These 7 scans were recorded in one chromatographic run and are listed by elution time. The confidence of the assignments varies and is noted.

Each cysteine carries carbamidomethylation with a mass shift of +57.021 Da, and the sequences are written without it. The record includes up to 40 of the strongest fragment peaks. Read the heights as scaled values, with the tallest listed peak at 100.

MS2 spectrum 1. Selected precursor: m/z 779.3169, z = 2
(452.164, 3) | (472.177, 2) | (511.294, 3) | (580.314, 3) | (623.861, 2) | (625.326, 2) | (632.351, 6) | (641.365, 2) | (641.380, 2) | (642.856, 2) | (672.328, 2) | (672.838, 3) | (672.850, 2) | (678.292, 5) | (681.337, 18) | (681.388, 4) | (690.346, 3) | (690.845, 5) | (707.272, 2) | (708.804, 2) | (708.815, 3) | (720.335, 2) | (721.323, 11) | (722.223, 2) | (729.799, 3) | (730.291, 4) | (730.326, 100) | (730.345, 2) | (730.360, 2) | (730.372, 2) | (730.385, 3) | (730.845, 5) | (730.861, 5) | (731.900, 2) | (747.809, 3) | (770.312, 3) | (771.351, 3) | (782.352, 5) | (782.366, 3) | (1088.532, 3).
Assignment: S(+79.97)RVSVS(+79.97)PGRTS(+79.97)GK - unlikely; or S(+79.97)RVSVS(+79.97)PGRT(+79.97)SGK - unlikely; or SRVS(+79.97)VS(+79.97)PGRTS(+79.97)GK - unlikely
Positional isomers that this scan does not fully resolve.
Fragment matches (best match):
- y4, 472.18
- b5-H3PO4, 511.29
- b6-H3PO4, 678.29
- precursor-H3PO4 2+, 730.33
- precursor-H2O 2+, 770.31
- y7, 782.35

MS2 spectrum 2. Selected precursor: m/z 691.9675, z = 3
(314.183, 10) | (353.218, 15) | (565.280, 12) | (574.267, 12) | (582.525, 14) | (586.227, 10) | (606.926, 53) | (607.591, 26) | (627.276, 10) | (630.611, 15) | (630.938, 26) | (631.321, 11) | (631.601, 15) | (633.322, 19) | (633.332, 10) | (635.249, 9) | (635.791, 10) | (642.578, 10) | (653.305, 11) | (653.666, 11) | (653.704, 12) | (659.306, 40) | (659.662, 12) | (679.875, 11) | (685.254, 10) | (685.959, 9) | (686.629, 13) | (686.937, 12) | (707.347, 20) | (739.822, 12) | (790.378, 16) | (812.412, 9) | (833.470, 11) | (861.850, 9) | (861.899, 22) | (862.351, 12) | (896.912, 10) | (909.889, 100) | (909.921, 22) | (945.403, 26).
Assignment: SPAPGAPTRS(+79.97)PST(+79.97)PAKS(+79.97)PK - unlikely; or SPAPGAPTRSPS(+79.97)T(+79.97)PAKS(+79.97)PK - unlikely; or SPAPGAPTRS(+79.97)PS(+79.97)TPAKS(+79.97)PK - unlikely
Positional isomers that this scan does not fully resolve.
Fragment matches (best match):
- y16 3+, 606.93
- precursor-H3PO4 3+, 659.31
- precursor-H2O 3+, 685.96
- y6, 707.35
- y7-H3PO4, 790.38
- y16 2+, 909.89
- y17 2+, 945.40

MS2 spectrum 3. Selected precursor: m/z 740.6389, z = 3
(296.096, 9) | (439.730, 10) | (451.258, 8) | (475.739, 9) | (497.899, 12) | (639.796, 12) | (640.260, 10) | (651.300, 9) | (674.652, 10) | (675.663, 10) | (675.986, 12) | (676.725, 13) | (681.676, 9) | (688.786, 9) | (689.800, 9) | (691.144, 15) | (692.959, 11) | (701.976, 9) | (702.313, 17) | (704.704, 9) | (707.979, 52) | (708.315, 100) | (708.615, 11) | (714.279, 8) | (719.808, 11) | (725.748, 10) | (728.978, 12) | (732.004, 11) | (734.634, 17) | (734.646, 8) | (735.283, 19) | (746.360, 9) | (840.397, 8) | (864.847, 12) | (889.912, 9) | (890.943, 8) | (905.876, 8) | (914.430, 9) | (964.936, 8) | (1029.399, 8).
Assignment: KS(+79.97)PVGKS(+79.97)PPSTGSTYGS(+79.97)SQK - unlikely; or KS(+79.97)PVGKS(+79.97)PPSTGSTYGSS(+79.97)QK - unlikely; or KS(+79.97)PVGKS(+79.97)PPS(+79.97)TGSTYGSSQK - unlikely; or KS(+79.97)PVGKS(+79.97)PPSTGS(+79.97)TYGSSQK - unlikely
Positional isomers that this scan does not fully resolve.
Fragment matches (best match):
- b2, 296.10
- b5-H3PO4, 451.26
- y13-H3PO4 2+, 639.80
- y12 2+, 640.26
- y6-H3PO4, 651.30
- y13 2+, 688.79
- precursor-H3PO4 3+, 707.98
- precursor-H3PO4 3+ M+1, 708.32
- precursor-H2O 3+, 734.63
- b7-H3PO4, 746.36
- y16 2+, 864.85
- y17-NH3 2+, 905.88

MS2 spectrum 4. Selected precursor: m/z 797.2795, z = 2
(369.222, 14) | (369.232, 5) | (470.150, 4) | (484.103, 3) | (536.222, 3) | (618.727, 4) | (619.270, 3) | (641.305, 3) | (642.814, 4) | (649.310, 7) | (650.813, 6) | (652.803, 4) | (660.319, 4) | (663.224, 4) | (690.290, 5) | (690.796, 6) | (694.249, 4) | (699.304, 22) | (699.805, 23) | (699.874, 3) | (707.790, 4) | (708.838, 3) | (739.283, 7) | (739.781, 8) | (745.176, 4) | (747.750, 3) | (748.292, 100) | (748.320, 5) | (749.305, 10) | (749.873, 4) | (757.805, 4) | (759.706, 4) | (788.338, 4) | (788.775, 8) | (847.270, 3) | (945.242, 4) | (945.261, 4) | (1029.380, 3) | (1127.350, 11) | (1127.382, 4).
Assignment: HRS(+79.97)SDS(+79.97)DLS(+79.97)PPR - unlikely; or HRSS(+79.97)DS(+79.97)DLS(+79.97)PPR - unlikely
Positional isomers that this scan does not fully resolve.
Fragment matches (best match):
- y3, 369.22
- y4, 536.22
- y5, 649.31
- b5, 663.22
- precursor-H3PO4 2+, 748.29
- precursor-NH3 2+, 788.78
- b7-H3PO4, 847.27
- b7, 945.24
- b9-H3PO4, 1127.35

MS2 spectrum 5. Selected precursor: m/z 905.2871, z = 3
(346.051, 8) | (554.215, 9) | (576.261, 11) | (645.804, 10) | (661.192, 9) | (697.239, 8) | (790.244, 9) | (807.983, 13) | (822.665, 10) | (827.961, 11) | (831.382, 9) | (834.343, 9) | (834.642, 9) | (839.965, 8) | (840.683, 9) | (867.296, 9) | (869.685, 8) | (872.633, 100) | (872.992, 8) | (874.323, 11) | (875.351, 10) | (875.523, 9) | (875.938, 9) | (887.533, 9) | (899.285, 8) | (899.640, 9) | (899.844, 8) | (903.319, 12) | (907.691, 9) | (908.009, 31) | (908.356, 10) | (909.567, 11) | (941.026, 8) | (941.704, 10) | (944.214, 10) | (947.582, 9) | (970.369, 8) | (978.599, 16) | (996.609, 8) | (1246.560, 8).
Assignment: none found

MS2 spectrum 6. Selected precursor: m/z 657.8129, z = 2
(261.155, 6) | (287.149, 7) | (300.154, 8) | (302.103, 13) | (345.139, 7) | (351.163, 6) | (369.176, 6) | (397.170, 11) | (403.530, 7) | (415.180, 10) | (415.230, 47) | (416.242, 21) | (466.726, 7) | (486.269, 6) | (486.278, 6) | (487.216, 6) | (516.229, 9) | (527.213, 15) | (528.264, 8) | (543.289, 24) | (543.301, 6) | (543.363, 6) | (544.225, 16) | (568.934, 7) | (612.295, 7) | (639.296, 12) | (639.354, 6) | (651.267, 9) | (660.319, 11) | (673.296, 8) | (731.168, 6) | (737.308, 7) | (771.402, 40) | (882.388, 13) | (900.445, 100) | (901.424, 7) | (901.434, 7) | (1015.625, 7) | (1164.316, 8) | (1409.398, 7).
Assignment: EDGLELDGAPGGGK - confident
Monoisotopic mass: 1313.6099 Da
Precursor mass error: +1.0 ppm
Fragment matches:
- y3, 261.16
- GLE internal, 300.15
- b3, 302.10
- b4-H2O, 397.17
- b4, 415.18
- y5, 415.23
- y6, 486.27
- a5, 516.23
- y7, 543.29
- b5, 544.23
- b6-H2O, 639.30
- y9, 771.40
- b9-H2O, 882.39
- y10, 900.45

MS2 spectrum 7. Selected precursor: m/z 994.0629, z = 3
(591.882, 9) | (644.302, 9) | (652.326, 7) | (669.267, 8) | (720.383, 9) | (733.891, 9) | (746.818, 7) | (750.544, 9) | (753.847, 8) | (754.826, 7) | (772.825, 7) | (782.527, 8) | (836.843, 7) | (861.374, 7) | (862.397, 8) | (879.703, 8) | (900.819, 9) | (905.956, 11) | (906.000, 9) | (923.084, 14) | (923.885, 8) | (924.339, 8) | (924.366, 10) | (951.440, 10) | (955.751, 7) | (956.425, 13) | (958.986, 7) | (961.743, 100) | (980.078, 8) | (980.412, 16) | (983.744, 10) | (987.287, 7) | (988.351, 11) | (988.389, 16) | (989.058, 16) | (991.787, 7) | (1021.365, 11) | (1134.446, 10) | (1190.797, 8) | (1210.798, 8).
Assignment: no confident match

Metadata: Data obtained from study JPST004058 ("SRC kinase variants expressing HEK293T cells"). Origin (species): Homo sapiens. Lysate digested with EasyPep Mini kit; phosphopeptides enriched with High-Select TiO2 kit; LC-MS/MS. Sample details: strain: HEK293T; material: cell lysate; extract: TiO2 phosphopeptide enrichment. Protein digestion was performed with trypsin.